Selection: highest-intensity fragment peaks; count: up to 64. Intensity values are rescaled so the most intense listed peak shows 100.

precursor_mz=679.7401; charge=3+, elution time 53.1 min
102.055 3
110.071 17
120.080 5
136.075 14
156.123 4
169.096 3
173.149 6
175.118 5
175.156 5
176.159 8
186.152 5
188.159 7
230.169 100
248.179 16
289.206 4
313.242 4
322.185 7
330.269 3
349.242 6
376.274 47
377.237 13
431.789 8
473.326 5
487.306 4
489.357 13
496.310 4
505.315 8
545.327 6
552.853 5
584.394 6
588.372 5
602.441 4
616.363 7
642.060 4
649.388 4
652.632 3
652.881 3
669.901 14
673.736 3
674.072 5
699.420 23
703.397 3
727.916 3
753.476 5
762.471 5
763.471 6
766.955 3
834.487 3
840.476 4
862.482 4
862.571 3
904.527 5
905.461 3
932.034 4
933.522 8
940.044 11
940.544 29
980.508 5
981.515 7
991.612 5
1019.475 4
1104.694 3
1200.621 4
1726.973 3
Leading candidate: [Acetyl]-ALK[TMT6plex]DYAIEK[TMT6plex]EK[TMT6plex] (confident)
Modifications: acetylation on the N-terminus, a TMT 6/10/11-plex tag on K3, a TMT 6/10/11-plex tag on K9 and a TMT 6/10/11-plex tag on K11
Elemental formula: C85[13C]12H160N17[15N]3O26
Theoretical neutral mass: 2036.2126 Da
Precursor mass error: -6.9 ppm
Bond coverage: 9 of 10
Source protein: DNA replication licensing factor MCM7 (Mcm7, Q61881)
Residues: 2-12
Observed mass: 2036.198 Da
Residues whose order the peaks leave open: L2-K3
What each peak is:
376.274 → y1+
505.315 → y2+
862.571 → y3+
431.789 → y3++
991.612 → y4+
496.310 → y4++
1104.694 → y5+
552.853 → y5++
588.372 → y6++
669.901 → y7++
642.060 → y10+++
584.394 → b3+
699.420 → b4+
862.482 → b5+
933.522 → b6+
766.955 → b9++
487.306 → y2-H2O+
834.487 → a5+
673.736 → precursor-H2O+++
674.072 → precursor-NH3+++
102.055 → E immonium
136.075 → Y immonium
230.169 → tag ion

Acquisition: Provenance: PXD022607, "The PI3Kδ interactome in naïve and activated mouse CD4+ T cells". Species sampled: Mus musculus. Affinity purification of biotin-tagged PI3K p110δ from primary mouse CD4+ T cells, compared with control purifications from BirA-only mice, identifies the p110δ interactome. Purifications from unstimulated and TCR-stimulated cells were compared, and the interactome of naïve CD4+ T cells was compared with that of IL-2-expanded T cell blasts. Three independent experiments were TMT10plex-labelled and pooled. Conditions of this sample: material: CD4+ T cell blasts; extract: streptavidin affinity purification; mixed: p110δ-AviTag vs control pull-down, unstimulated vs TCR-stimulated. The protein sample was treated with trypsin for digestion. Instrument: Q Exactive Plus; fragmentation: HCD.